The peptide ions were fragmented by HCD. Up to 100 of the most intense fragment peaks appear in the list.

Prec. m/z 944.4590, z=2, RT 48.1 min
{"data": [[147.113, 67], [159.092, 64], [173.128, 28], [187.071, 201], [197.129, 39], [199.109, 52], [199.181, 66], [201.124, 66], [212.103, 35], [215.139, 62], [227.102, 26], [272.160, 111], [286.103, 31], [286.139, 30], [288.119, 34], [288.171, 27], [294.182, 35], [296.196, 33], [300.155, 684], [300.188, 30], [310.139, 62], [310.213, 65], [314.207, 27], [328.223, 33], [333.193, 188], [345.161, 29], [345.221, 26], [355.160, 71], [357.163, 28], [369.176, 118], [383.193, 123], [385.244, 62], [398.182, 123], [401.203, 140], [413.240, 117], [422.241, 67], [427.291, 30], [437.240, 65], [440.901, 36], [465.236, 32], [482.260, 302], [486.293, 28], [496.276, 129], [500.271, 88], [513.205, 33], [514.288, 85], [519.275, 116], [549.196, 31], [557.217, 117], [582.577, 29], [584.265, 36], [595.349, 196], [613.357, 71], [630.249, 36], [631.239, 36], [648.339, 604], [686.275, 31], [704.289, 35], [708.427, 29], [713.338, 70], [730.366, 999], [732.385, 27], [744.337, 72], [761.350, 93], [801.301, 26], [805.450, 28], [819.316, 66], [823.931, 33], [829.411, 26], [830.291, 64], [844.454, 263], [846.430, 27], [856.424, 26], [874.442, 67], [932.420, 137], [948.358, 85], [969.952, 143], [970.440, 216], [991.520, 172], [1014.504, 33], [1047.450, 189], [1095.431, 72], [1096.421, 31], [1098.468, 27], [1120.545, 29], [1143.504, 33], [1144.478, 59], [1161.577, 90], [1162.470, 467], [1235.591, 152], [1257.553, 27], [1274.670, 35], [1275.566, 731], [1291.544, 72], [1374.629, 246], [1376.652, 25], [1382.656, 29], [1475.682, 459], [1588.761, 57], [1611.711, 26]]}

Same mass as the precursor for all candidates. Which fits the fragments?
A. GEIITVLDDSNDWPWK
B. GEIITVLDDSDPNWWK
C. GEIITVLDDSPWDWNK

Result: B, GEIITVLDDSDPNWWK.

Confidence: 0.99
Assignments: {"147.113": "y(1)", "159.092": "imm(W)", "173.128": "TV-CO internal", "187.071": "b(2)", "197.129": "IT-H2O internal", "201.124": "TV internal", "212.103": "PN internal", "215.139": "IT internal", "272.160": "a(3)", "296.196": "ITV-H2O internal", "300.155": "b(3)", "310.213": "IIT-H2O internal", "314.207": "ITV internal", "328.223": "IIT internal", "333.193": "y(2)", "385.244": "a(4)", "398.182": "PNW internal", "413.240": "b(4)", "427.291": "IITV internal", "486.293": "a(5)", "496.276": "b(5)-H2O", "513.205": "DPNW internal", "514.288": "b(5)", "519.275": "y(3)", "584.265": "PNWW internal", "595.349": "b(6)-H2O", "613.357": "b(6)", "708.427": "b(7)-H2O", "713.338": "y(5)-NH3", "730.366": "y(5)", "932.420": "y(7)", "1047.450": "y(8)", "1144.478": "y(9)-H2O", "1162.470": "y(9)", "1257.553": "y(10)-H2O", "1275.566": "y(10)", "1374.629": "y(11)", "1475.682": "y(12)", "1588.761": "y(13)"}